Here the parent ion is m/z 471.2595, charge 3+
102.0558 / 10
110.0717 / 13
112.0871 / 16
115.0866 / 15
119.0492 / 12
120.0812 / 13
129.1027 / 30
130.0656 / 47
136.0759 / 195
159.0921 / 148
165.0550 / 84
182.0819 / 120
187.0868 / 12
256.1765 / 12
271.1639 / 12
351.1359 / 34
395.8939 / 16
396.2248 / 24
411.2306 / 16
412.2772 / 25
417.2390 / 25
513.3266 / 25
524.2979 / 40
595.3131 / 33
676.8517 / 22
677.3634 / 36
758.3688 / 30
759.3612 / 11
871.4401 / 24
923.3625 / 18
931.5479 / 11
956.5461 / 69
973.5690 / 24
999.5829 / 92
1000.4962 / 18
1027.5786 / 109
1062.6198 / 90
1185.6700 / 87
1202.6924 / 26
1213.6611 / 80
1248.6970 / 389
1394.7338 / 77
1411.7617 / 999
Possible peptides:
1. RVRELYRAWY (near certain, 99%)
Molecular formula: C66H98N20O15
Error: +3.3 ppm
Intensity explained: 61%
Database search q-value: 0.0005
Precursor neutral mass: 1410.757 Da
What each peak is: 182.0819 (y1); 758.3688 (y5); 871.4401 (y6); 1000.4962 (y7); 256.1765 (b2); 412.2772 (b3); 271.1639 (b4^2); 973.5690 (b7); 524.2979 (b4-NH3); 956.5461 (b7-NH3); 1027.5786 (b8-NH3); 1213.6611 (b9-NH3); 1411.7617 (precursor); 102.0558 (imm(E)); 112.0871 (imm(R-NH3)); 136.0759 (imm(Y)); 159.0921 (imm(W))

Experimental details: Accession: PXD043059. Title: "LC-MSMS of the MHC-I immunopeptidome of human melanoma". Sample: Homo sapiens. The sample: extract: MHC class I immunoprecipitated peptides. The samples were not digested with a protease. Acquisition instrument: orbitrap.